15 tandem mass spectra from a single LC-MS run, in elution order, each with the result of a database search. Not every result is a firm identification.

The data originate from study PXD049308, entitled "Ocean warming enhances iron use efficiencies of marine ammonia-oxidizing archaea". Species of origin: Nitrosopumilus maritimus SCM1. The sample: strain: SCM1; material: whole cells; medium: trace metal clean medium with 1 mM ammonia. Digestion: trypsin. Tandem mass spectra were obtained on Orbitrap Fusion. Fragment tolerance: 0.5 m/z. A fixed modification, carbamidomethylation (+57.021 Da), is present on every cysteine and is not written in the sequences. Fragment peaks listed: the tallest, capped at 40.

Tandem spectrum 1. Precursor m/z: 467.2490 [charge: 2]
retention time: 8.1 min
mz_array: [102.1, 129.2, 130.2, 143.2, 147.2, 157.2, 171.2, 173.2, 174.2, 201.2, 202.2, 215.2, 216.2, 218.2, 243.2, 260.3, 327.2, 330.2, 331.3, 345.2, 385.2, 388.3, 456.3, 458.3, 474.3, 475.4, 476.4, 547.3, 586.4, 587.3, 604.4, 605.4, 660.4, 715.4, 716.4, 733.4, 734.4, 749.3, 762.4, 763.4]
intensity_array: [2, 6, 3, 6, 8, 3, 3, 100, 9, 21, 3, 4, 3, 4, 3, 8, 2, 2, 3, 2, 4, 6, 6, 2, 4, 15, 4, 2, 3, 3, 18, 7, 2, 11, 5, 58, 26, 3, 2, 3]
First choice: SLEESGALK (99%)
Modified residues: none
Elemental formula: C39H68N10O16
Annotation:
147.2 → y1 +K
260.3 → y2 +L
331.3 → y3 +A
388.3 → y4 +G
475.4 → y5 +S
604.4 → y6 +E
733.4 → y7 +E
201.2 → b2 +SL
330.2 → b3 +E
129.2 → y1-H2O
243.2 → y2-NH3
586.4 → y6-H2O
587.3 → y6-NH3
715.4 → y7-H2O
173.2 → a2
476.4 → y5 isotope
605.4 → y6 isotope
734.4 → y7 isotope

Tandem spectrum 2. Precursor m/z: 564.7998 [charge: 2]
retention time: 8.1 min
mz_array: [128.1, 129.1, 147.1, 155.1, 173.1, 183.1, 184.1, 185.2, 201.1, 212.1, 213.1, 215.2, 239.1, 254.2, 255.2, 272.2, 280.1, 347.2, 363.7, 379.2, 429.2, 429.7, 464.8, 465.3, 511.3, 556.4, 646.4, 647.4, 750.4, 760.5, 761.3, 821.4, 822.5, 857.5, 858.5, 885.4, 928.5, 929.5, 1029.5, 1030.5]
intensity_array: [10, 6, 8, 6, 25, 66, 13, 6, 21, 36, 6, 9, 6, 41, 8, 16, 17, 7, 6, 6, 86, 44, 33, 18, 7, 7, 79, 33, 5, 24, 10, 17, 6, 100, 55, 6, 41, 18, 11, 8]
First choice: VTAPNPSDTVK (99%)
Modified residues: none
Elemental formula: C48H81N13O18
Annotation:
147.1 → y1 +K
347.2 → y3 +TV
646.4 → y6 +PSD
760.5 → y7 +N
857.5 → y8 +P
429.2 → y8^2
928.5 → y9 +A
464.8 → y9^2
1029.5 → y10 +T
201.1 → b2 +VT
272.2 → b3 +A
183.1 → b2-H2O
254.2 → b3-H2O
465.3 → b5-H2O
173.1 → a2
647.4 → y6 isotope
761.3 → y7 isotope
858.5 → y8 isotope
929.5 → y9 isotope
1030.5 → y10 isotope

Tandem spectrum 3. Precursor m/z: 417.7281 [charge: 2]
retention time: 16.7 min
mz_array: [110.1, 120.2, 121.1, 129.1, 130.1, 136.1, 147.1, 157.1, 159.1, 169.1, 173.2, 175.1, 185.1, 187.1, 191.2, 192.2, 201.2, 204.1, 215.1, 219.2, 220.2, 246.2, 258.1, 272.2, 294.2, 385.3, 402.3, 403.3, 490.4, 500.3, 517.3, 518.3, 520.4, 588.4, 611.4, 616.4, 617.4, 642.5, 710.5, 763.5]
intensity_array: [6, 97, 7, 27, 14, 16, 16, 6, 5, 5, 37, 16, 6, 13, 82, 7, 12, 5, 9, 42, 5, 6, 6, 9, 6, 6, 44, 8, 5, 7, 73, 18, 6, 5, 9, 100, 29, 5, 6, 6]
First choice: AFVDLNR (99%)
Modified residues: none
Elemental formula: C37H59N11O11
Annotation:
175.1 → y1 +R
402.3 → y3 +LN
517.3 → y4 +D
616.4 → y5 +V
763.5 → y6 +F
219.2 → b2 +AF
157.1 → y1-H2O
272.2 → y2-NH3
385.3 → y3-NH3
500.3 → y4-NH3
201.2 → b2-H2O
642.5 → b6-H2O
191.2 → a2
120.2 → F immonium
403.3 → y3 isotope
518.3 → y4 isotope
617.4 → y5 isotope

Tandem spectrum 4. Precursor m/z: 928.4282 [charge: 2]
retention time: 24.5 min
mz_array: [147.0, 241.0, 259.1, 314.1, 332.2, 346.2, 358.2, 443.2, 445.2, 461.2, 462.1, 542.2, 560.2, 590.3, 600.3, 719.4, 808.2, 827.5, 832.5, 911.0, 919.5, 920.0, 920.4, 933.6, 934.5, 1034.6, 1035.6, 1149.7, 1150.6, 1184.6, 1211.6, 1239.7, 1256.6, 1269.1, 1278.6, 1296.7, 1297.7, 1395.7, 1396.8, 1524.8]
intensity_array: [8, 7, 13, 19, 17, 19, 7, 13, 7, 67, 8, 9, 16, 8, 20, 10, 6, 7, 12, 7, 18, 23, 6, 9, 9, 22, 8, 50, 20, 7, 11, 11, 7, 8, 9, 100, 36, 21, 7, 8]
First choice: DSEEVFDTTLEEDAKK (99%)
Modified residues: none
Elemental formula: C78H122N18O34
Annotation:
147.0 → y1 +K
346.2 → y3 +AK
590.3 → y5 +ED
719.4 → y6 +E
832.5 → y7 +L
933.6 → y8 +T
1034.6 → y9 +T
1149.7 → y10 +D
1296.7 → y11 +F
1395.7 → y12 +V
1524.8 → y13 +E
827.5 → y14^2 +E
332.2 → b3 +DSE
461.2 → b4 +E
560.2 → b5 +V
1278.6 → y11-H2O
314.1 → b3-H2O
443.2 → b4-H2O
542.2 → b5-H2O
919.5 → precursor-H2O^2
462.1 → b4 isotope
1035.6 → y9 isotope
1150.6 → y10 isotope
1297.7 → y11 isotope
1396.8 → y12 isotope

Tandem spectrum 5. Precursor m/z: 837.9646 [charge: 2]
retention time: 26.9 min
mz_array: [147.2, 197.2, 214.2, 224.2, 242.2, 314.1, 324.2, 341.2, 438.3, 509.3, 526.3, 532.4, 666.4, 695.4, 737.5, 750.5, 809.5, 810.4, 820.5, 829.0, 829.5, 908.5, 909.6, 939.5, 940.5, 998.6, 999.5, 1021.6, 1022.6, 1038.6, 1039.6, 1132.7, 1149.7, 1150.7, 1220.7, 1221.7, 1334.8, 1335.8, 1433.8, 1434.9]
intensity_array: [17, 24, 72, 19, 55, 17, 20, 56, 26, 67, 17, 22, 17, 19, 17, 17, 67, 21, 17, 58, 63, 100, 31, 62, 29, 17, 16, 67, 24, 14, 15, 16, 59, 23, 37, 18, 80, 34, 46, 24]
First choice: QLVNAQIVNYTQGVK (99%)
Modified residues: none
Elemental formula: C74H123N21O23
Annotation:
147.2 → y1 +K
532.4 → y5
695.4 → y6 +Y
809.5 → y7 +N
908.5 → y8 +V
1021.6 → y9 +I
1149.7 → y10 +Q
1220.7 → y11 +A
1334.8 → y12 +N
1433.8 → y13 +V
242.2 → b2 +QL
341.2 → b3 +V
526.3 → b5 +NA
1132.7 → y10-NH3
224.2 → b2-H2O
324.2 → b3-NH3
438.3 → b4-NH3
509.3 → b5-NH3
750.5 → b7-NH3
214.2 → a2
829.0 → precursor-H2O^2
810.4 → y7 isotope
909.6 → y8 isotope
1022.6 → y9 isotope
1150.7 → y10 isotope
1221.7 → y11 isotope
1335.8 → y12 isotope
1434.9 → y13 isotope

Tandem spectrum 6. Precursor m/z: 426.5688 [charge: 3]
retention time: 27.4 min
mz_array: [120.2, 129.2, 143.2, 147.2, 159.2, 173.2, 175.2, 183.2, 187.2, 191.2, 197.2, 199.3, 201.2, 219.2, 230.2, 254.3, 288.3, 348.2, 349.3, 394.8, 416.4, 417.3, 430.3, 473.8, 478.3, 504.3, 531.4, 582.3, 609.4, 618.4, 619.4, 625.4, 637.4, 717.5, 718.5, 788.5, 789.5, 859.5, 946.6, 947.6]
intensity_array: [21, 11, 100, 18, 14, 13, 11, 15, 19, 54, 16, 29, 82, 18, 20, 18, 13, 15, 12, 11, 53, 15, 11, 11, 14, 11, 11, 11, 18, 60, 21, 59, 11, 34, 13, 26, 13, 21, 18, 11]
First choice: SMLSAAVSDIRK (99%)
Modified residues: none
Elemental formula: C53H96N16O18S
Annotation:
147.2 → y1 +K
416.4 → y3 +IR
531.4 → y4 +D
618.4 → y5 +S
717.5 → y6 +V
788.5 → y7 +A
394.8 → y7^2
859.5 → y8 +A
430.3 → y8^2
946.6 → y9 +S
473.8 → y9^2
219.2 → b2 +SM
129.2 → y1-H2O
191.2 → a2
417.3 → y3 isotope
619.4 → y5 isotope
718.5 → y6 isotope
789.5 → y7 isotope
947.6 → y9 isotope

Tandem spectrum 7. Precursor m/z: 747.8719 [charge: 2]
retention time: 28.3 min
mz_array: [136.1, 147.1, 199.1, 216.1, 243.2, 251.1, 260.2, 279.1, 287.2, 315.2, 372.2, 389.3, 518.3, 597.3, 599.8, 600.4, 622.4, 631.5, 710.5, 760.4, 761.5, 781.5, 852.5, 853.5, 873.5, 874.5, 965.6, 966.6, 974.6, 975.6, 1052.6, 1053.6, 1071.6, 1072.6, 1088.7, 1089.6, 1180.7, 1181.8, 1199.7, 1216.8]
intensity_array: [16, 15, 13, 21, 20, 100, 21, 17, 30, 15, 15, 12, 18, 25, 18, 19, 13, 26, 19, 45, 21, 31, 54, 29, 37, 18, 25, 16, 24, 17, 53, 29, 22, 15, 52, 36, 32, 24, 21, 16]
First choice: DYQNTIELEELK (99%)
Modified residues: none
Elemental formula: C65H103N15O25
Annotation:
147.1 → y1 +K
260.2 → y2 +L
389.3 → y3 +E
518.3 → y4 +E
631.5 → y5 +L
760.4 → y6 +E
873.5 → y7 +I
974.6 → y8 +T
1088.7 → y9 +N
1216.8 → y10 +Q
279.1 → b2 +DY
622.4 → b5 +QNT
243.2 → y2-NH3
1071.6 → y9-NH3
1199.7 → y10-NH3
599.8 → y10-H2O^2
251.1 → a2
136.1 → Y immonium
761.5 → y6 isotope
874.5 → y7 isotope
975.6 → y8 isotope
1072.6 → y9-NH3 isotope
1089.6 → y9 isotope

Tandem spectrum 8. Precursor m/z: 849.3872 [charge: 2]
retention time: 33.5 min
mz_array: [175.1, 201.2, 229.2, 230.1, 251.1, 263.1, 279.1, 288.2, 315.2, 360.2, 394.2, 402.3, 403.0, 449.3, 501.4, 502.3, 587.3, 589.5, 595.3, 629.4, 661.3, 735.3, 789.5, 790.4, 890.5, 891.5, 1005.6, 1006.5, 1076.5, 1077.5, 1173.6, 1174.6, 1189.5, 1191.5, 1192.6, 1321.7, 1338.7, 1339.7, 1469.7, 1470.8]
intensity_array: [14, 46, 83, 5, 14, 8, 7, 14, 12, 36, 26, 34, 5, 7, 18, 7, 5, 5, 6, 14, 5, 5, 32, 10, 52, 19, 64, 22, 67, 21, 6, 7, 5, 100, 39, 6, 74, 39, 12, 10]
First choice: DLMFDADTCQVNLR (99%)
Modified residues: only the fixed ones
Elemental formula: C70H112N20O25S2
Annotation:
175.1 → y1 +R
288.2 → y2 +L
402.3 → y3 +N
501.4 → y4 +V
629.4 → y5 +Q
789.5 → y6 +C
890.5 → y7 +T
1005.6 → y8 +D
1076.5 → y9 +A
1191.5 → y10 +D
1338.7 → y11 +F
1469.7 → y12 +M
735.3 → y12^2
229.2 → b2 +DL
360.2 → b3 +M
1173.6 → y10-H2O
1174.6 → y10-NH3
587.3 → y10-H2O^2
1321.7 → y11-NH3
201.2 → a2
502.3 → y4 isotope
891.5 → y7 isotope
1006.5 → y8 isotope
1077.5 → y9 isotope
1192.6 → y10 isotope
1339.7 → y11 isotope
1470.8 → y12 isotope

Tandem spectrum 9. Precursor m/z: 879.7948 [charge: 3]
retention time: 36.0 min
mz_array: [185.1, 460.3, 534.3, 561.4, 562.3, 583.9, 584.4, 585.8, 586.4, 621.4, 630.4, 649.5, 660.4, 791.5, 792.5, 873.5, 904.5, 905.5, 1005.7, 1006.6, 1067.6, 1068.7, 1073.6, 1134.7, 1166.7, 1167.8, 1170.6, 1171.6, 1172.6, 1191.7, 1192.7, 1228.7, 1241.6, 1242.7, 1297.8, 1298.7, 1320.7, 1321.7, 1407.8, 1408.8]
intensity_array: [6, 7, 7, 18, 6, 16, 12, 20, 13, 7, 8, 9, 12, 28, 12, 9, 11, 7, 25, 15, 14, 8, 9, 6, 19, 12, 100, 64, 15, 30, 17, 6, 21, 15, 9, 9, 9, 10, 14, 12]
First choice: VLQSDSKPLVVMVAPSINEEYYR (90%)
Modified residues: none
Elemental formula: C118H189N29O37S
Annotation:
873.5 → y6
1073.6 → y8 +SI
1170.6 → y9 +P
585.8 → y9^2
1241.6 → y10 +A
621.4 → y10^2
1067.6 → b10
534.3 → b10^2
1166.7 → b11 +V
583.9 → b11^2
1297.8 → b12 +M
649.5 → b12^2
185.1 → a2
630.4 → y4 or b6
1068.7 → b10 isotope
1167.8 → b11 isotope
1171.6 → y9 isotope
1242.7 → y10 isotope
1298.7 → b12 isotope

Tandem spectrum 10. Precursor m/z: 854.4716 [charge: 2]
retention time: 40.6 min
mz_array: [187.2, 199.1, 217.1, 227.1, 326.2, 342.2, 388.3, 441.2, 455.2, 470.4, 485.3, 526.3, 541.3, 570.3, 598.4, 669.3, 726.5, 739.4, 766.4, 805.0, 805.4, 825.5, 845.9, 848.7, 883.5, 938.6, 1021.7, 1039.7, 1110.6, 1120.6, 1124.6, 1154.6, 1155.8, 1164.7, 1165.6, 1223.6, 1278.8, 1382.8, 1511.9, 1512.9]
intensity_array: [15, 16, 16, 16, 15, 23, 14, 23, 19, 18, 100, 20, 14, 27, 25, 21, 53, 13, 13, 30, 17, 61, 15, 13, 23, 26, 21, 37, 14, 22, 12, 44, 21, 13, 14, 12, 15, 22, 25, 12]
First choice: VPEDLDTLVQLPGVGR (99%)
Modified residues: none
Elemental formula: C75H126N20O25
Annotation:
388.3 → y4
485.3 → y5 +P
598.4 → y6 +L
726.5 → y7 +Q
825.5 → y8 +V
938.6 → y9 +L
1039.7 → y10 +T
1154.6 → y11 +D
1382.8 → y13 +DL
1511.9 → y14 +E
805.0 → y15^2 +P
326.2 → b3 +VPE
441.2 → b4 +D
669.3 → b6 +LD
883.5 → b8 +TL
1110.6 → b10 +VQ
1223.6 → b11 +L
1021.7 → y10-H2O
526.3 → a5
1155.8 → y11 isotope
1512.9 → y14 isotope

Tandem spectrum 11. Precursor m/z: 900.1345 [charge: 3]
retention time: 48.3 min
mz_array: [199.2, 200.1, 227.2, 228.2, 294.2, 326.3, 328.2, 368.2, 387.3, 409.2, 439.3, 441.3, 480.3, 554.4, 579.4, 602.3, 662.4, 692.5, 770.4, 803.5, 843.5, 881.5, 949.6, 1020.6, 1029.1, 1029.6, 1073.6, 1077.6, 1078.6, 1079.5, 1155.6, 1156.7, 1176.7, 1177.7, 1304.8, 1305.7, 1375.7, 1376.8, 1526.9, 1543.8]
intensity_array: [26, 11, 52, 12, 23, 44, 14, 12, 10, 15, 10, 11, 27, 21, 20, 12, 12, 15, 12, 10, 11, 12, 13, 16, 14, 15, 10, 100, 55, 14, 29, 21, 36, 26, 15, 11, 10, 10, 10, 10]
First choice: IIVLDPTENCPAAQVGAEQIVADFK (99%)
Modified residues: only the fixed ones
Elemental formula: C119H192N30O39S
Annotation:
294.2 → y2 +FK
409.2 → y3 +D
480.3 → y4 +A
579.4 → y5 +V
692.5 → y6 +I
949.6 → y8 +EQ
1020.6 → y9 +A
1077.6 → y10 +G
1176.7 → y11 +V
1304.8 → y12 +Q
1375.7 → y13 +A
1543.8 → y15 +PA
227.2 → b2 +II
326.3 → b3 +V
439.3 → b4 +L
554.4 → b5 +D
881.5 → b8 +PTE
441.3 → b8^2
1155.6 → b10 +NC
662.4 → b12^2 +PA
803.5 → y7-NH3
1526.9 → y15-NH3
843.5 → y16-H2O^2
199.2 → a2
1078.6 → y10 isotope
1156.7 → b10 isotope
1177.7 → y11 isotope
1376.8 → y13 isotope

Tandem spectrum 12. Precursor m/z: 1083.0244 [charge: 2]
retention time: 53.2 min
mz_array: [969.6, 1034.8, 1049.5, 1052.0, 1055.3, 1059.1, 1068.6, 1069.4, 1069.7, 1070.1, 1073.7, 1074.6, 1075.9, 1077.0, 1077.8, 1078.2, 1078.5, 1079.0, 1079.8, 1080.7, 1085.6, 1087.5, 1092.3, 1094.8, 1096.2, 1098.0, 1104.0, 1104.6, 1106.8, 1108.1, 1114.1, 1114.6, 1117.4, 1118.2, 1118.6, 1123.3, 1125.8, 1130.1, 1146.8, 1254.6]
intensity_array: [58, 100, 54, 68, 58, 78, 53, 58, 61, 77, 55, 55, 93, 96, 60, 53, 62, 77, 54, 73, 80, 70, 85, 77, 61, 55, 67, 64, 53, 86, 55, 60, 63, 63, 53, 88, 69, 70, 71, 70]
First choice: DPMGLAAAALYVACVTNGENK (60%)
Annotation:
1254.6 → y11

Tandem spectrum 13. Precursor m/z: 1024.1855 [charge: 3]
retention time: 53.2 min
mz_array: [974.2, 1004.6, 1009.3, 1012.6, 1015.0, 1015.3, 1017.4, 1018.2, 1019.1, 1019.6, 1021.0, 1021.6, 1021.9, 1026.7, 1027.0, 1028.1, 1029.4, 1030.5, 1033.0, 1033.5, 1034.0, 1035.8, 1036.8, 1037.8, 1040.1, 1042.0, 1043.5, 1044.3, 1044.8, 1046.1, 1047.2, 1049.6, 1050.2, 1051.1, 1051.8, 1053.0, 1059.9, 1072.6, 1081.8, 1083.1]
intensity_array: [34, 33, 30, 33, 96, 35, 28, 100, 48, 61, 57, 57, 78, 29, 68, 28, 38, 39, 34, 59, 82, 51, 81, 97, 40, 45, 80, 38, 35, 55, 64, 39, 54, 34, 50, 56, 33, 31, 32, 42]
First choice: VADPDLALLVIDGTIGQQCFNQAEAFHK (60%)
Annotation: no ion series assigned

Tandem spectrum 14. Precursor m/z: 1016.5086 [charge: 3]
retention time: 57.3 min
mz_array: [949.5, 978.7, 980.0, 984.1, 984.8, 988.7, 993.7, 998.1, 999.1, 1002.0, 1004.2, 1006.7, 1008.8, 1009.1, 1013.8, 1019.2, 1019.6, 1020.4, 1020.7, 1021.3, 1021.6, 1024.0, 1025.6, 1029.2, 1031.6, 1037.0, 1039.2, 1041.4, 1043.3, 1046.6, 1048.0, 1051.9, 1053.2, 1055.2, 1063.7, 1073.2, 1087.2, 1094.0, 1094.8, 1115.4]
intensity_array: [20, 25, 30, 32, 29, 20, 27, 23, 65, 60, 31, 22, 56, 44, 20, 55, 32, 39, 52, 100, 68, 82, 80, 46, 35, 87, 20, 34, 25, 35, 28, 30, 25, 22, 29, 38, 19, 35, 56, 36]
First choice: YAEALEVIPLTIAENAGMDPIDTM(+15.99)ANLR (55%); alternatively YAEALEVIPLTIAENAGM(+15.99)DPIDTMANLR (5%)
These differ only in where the modification sits.
Annotation (best match):
949.5 → y8
1046.6 → y9 +P
1031.6 → y19^2

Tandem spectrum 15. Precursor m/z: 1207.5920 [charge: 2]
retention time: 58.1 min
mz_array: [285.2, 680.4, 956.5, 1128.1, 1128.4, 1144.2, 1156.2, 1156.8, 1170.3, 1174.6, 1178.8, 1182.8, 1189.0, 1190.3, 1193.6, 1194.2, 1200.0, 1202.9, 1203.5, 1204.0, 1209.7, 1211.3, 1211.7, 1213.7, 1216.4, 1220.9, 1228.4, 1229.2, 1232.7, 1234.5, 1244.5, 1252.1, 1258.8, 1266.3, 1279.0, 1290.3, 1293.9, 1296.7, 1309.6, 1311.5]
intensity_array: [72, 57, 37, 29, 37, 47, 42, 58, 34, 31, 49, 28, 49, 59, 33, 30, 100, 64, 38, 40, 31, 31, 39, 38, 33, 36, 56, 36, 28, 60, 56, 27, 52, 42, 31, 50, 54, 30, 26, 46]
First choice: NAVISDPDGYLISLFEPSFSDK (60%)
Annotation:
680.4 → y6
956.5 → y8 +FE
1156.8 → y10 +SL
285.2 → b3 +NAV
1258.8 → b12